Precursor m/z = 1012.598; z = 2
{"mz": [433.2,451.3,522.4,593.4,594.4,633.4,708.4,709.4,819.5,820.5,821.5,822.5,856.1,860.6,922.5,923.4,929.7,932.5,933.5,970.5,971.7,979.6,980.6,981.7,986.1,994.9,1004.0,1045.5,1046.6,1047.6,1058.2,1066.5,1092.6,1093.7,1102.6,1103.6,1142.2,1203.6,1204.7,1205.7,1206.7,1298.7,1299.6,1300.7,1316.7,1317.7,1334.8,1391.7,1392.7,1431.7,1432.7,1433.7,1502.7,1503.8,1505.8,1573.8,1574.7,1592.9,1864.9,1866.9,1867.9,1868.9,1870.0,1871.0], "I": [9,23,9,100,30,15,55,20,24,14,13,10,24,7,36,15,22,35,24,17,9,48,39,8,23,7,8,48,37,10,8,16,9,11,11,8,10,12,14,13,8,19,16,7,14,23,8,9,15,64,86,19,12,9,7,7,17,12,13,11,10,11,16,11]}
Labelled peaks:
| m/z | ion |
|---|---|
| 451.3 | y1 +K[TMTpro] |
| 522.4 | y2 +A |
| 593.4 | y3 +A |
| 708.4 | y4 +N[Deamidated] |
| 821.5 | y5 +L |
| 922.5 | y6 +T |
| 979.6 | y7 +G |
| 1092.6 | y8 +I |
| 1205.7 | y9 +L |
| 1334.8 | y10 +E |
| 1391.7 | y11 +G |
| 433.2 | b1 +[TMTpro]-Q |
| 633.4 | b3 +SL |
| 819.5 | b5 +GE |
| 932.5 | b6 +L |
| 1045.5 | b7 +I |
| 1102.6 | b8 +G |
| 1203.6 | b9 +T |
| 1316.7 | b10 +L |
| 1431.7 | b11 +N[Deamidated] |
| 1502.7 | b12 +A |
| 1573.8 | b13 +A |
| 1317.7 | y10-NH3 |
| 1298.7 | b10-H2O |
| 594.4 | y3 isotope |
| 709.4 | y4 isotope |
| 820.5 | b5 isotope |
| 923.4 | y6 isotope |
| 933.5 | b6 isotope |
| 980.6 | y7 isotope |
| 1046.6 | b7 isotope |
| 1103.6 | b8 isotope |
| 1206.7 | y9 isotope |
| 1299.6 | b10-H2O isotope |
| 1503.8 | b12 isotope |
Interpretation: [TMTpro]-QSLGELIGTLN[Deamidated]AAK[TMTpro], 99%
Chemical formula: C77[13C]14H156N18[15N]4O28
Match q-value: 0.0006
Measured neutral mass: 2023.181 Da
Order not shown by the fragments: S2-L3

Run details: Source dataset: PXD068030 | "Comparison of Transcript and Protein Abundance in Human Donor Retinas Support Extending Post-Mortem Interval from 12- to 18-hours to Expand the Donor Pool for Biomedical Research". This one is from Homo sapiens. Recorded for this sample: material: retina (macular punch inferior to fovea); mixed in multiplex: post-mortem interval 12 h and 18 h, 7 donors; fraction: high pH fraction 31% acetonitrile. Protease used: trypsin. Precursors were fragmented using CID; instrument: Orbitrap Eclipse. The fragment scans are low resolution (about ±0.5 m/z).